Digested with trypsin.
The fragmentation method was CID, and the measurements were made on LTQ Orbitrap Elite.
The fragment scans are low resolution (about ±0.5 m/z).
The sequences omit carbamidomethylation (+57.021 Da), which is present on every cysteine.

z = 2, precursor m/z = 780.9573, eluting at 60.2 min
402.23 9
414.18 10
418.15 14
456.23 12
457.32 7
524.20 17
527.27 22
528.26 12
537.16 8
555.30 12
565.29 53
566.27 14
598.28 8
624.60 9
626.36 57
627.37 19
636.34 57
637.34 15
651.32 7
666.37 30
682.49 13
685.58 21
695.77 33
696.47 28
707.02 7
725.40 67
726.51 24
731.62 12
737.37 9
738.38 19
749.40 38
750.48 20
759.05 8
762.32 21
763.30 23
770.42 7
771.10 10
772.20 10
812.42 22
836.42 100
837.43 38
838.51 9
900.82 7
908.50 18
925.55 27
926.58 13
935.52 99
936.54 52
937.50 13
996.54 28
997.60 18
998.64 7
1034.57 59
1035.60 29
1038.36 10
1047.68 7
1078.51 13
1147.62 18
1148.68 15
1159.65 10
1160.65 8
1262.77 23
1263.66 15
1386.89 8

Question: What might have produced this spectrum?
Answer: VAKDLVVSLAYQVR
Reliability: 99%

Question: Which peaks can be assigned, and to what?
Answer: 402.23 = y3 | 414.18 = b4 | 527.27 = b5 | 565.29 = y4 | 566.27 = y4 M+1 | 598.28 = a6 | 626.36 = b6 | 627.37 = b6 M+1 | 636.34 = y5 | 637.34 = y5 M+1 | 695.77 = y12²⁺ | 725.40 = b7 | 726.51 = b7 M+1 | 731.62 = y13²⁺ | 749.40 = y6 | 750.48 = y6 M+1 | 812.42 = b8 | 836.42 = y7 | 837.43 = y7 M+1 | 908.50 = b9-NH3 | 925.55 = b9 | 926.58 = b9 M+1 | 935.52 = y8 | 936.54 = y8 M+1 | 996.54 = b10 | 997.60 = b10 M+1 | 1034.57 = y9 | 1035.60 = y9 M+1 | 1147.62 = y10 | 1148.68 = y10 M+1 | 1159.65 = b11 | 1160.65 = b11 M+1 | 1262.77 = y11 | 1263.66 = y11 M+1 | 1386.89 = b13

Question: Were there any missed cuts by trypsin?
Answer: 1: after K3.

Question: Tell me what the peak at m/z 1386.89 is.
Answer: Ion: b13. m/z: 1386.89. Corresponds to the first 13 residues (VAKDLVVSLAYQV), charge 1+.

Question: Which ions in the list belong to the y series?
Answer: y3, y4, y5, y6, y7, y8, y9, y10, y11, y12 and y13.

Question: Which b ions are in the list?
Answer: b4, b5, b6, b7, b8, b9, b10, b11 and b13.